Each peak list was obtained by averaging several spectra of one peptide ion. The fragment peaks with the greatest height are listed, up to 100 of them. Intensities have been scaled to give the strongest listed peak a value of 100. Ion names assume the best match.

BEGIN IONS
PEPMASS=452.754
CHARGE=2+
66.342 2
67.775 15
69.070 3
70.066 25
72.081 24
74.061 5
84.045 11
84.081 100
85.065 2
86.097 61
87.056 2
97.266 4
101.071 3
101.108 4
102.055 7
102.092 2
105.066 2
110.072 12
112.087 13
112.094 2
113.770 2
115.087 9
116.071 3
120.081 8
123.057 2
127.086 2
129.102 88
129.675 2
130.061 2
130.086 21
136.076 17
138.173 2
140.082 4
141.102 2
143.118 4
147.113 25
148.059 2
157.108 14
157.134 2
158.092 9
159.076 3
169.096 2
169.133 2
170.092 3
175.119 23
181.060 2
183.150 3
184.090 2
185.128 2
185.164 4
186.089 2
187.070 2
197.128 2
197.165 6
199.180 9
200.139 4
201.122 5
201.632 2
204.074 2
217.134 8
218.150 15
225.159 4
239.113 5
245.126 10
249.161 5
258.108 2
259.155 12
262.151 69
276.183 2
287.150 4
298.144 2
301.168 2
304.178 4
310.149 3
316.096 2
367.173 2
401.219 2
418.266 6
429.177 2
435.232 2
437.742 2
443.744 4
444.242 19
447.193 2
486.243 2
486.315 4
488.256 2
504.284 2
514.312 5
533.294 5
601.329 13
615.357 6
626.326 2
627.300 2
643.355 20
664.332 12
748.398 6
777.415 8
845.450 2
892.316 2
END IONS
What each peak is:
y1 +R	175.119
y2 +S	262.151
y5 +PIE	601.329
y5²⁺	301.168
y6 +F	748.398
b2 +RF	304.178
b4 +PI	514.312
b5 +E	643.355
y1-H2O	157.108
y1-NH3	158.092
y2-NH3	245.126
b2-NH3	287.150
b5-NH3	626.326
a2	276.183
a4	486.315
a5	615.357
precursor-H2O²⁺	443.744
precursor-NH3²⁺	444.242
immonium P	70.066
immonium E-H2O	84.045
immonium L/I	86.097
immonium E	102.055
immonium R-NH3	112.087
immonium F	120.081
Proposed peptides:
1) RFPIESR, 0.99
PTMs: none | Monoisotopic mass: 903.4926 Da | Share of listed intensity explained: 39% | Bond coverage: 5 of 6

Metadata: Taxon: Escherichia coli. Acquired with HCD fragmentation.